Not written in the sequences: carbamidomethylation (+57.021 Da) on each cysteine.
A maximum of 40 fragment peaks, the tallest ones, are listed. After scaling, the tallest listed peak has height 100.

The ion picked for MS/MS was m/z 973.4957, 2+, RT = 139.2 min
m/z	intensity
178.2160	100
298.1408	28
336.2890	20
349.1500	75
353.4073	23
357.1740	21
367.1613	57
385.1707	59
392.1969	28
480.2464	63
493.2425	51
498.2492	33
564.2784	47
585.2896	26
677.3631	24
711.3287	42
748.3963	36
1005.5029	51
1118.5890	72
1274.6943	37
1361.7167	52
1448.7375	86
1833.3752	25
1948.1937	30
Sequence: [Gln->pyro-Glu]-QVSSLSSGVIQEALATNMK
How sure: firm
Modified residues: cyclisation to pyroglutamate on the N-terminus
Precursor mass error: -3.0 ppm
Cleavages seen: 12 of 18
Organism: Homo sapiens
Stretches of unproven order: Q1-S3, G8-V9, Q11-E12, N17-K19
Interpreted peaks:
178.2160	100	?
298.1408	28	b3
336.2890	20	?
349.1500	75	?
353.4073	23	?
357.1740	21	a4
367.1613	57	b4-H2O
385.1707	59	b4
392.1969	28	y3
480.2464	63	b5-H2O
493.2425	51	y4
498.2492	33	b5
564.2784	47	y5
585.2896	26	b6
677.3631	24	y6
711.3287	42	b8-H2O
748.3963	36	y7
1005.5029	51	y9
1118.5890	72	y10
1274.6943	37	y12
1361.7167	52	y13
1448.7375	86	y14
1833.3752	25	?
1948.1937	30	?

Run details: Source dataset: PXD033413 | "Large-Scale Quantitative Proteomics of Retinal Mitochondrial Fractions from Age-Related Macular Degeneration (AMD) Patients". The biological source of the sample is Homo sapiens. Proteolysis: trypsin. Mass spectrometer used: Orbitrap Fusion Lumos.